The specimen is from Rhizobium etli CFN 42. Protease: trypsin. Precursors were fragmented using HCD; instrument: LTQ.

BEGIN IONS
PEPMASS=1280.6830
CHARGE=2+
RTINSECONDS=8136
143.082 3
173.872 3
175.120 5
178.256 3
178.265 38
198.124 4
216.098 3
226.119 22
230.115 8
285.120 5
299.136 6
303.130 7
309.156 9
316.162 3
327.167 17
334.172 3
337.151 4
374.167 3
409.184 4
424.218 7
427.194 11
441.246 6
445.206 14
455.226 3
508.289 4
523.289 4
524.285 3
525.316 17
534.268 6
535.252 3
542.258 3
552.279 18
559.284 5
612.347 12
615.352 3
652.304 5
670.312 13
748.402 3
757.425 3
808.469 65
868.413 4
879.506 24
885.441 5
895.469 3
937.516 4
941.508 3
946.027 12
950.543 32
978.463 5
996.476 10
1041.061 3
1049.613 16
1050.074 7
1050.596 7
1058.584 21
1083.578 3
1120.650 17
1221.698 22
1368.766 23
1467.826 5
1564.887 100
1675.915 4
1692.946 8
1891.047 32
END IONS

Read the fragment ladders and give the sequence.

The precursor m/z of 1280.6830 at charge 2+ translates to a neutral mass of 2559.351 Da.

y series, read from the C-terminus, beginning at water plus a proton (19.018):
y1 175.120: +156.102 = R
y? 525.316: +350.196 = a gap (residues unknown)
y? 612.347: +87.031 = S
y? 808.469: +196.122 = possibly P + V
y? 879.506: +71.037 = A
y? 950.543: +71.037 = A
y? 1049.613: +99.070 = V
y? 1120.650: +71.037 = A
y? 1221.698: +101.048 = T
y? 1368.766: +147.068 = F
y? 1467.826: +99.060 = V
y? 1564.887: +97.061 = P
y? 1692.946: +128.059 = Q
y? 1891.047: +198.101 = possibly P + T
Gap from the last y ion to MH+: 669.31 = a gap (residues unknown)

Starting from a proton (1.007), the b series reads from the N-terminus:
b2 143.082: +142.075 = possibly A + A
b3 230.115: +87.033 = S
b5 445.206: +215.091 = possibly N + T, or Q + S
b6 542.258: +97.052 = P
b7 670.312: +128.054 = Q
b9 868.413: +198.101 = possibly P + T
b10 996.476: +128.063 = Q

So far the sequence reads [142.075]S[215.091]PQ[198.101]QPVFTAVAA[196.122]S[350.196]R, with masses in place of the unread parts.

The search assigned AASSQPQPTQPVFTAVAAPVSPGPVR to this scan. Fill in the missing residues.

142.075: AA, 142.074 by calculation
215.091: SQ, 215.091 by calculation
198.101: PT, 198.100 by calculation
196.122: PV, 196.121 by calculation
350.196: PGPV, 350.195 by calculation
Total: 2559.345 Da calculated, 2559.351 Da from the precursor.

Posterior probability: 0.99
Explained peaks:
175.120 y1
525.316 y5
612.347 y6
808.469 y8
879.506 y9
950.543 y10
1049.613 y11
1120.650 y12
1221.698 y13
1368.766 y14
1467.826 y15
1564.887 y16
1692.946 y17
1891.047 y19
946.027 y19^2
1058.584 y21^2
143.082 b2
230.115 b3
445.206 b5
542.258 b6
670.312 b7
868.413 b9
996.476 b10
508.289 y5-NH3
1675.915 y17-NH3
937.516 y19-NH3^2
1050.074 y21-NH3^2
299.136 b4-H2O
427.194 b5-H2O
652.304 b7-H2O
978.463 b10-H2O
198.124 internal-QP-CO
216.098 internal-SQ
226.119 internal-QP
285.120 internal-SSQ-H2O
303.130 internal-SSQ
309.156 internal-QPT-H2O
327.167 internal-QPT
374.167 internal-ASSQ
424.218 internal-PQPT
455.226 internal-QPTQ
523.289 internal-PTQPV
552.279 internal-PQPTQ
615.352 internal-PVFTAV